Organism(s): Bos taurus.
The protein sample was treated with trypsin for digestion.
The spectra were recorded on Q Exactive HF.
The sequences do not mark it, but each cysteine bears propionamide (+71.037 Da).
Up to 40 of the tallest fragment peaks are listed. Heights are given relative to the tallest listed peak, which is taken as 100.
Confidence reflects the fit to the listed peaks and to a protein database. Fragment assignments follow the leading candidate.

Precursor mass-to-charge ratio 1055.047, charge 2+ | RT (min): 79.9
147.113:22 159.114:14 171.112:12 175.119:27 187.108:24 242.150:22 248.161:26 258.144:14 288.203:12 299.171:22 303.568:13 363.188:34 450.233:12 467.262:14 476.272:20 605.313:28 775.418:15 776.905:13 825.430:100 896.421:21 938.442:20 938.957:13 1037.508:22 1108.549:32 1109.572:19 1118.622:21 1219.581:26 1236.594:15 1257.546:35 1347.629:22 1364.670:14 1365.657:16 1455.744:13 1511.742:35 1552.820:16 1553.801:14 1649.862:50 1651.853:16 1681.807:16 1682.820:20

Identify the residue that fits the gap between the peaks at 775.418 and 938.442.
Difference 163.024, in line with methionine (M) with dioxidation (residue mass 163.030).

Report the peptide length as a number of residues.
The peptide is 19 residues long.

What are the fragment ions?
y1 147.113 | y2 248.161 | y3 363.188 | y4 476.272 | y5 605.313 | y7 775.418 | y8 938.442 | y10 1108.549 | y12 1364.670 | y13 1511.742 | b2 187.108 | y11-NH3 1219.581 | y12-NH3 1347.629 | b5-H2O 467.262 | a2 159.114 | int GL 171.112 | int IQ 242.150 | int IQG 299.171

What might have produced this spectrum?
1. SVIQGLFQQGLM[Dioxidation]GIEIDTK - probable

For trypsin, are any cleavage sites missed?
No site was missed.

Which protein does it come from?
Short/branched chain specific acyl-CoA dehydrogenase, mitochondrial (ACADSB, Q5EAD4), residues 92 to 110.

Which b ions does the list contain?
b2.

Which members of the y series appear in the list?
y1, y2, y3, y4, y5, y7, y8, y10, y12 and y13.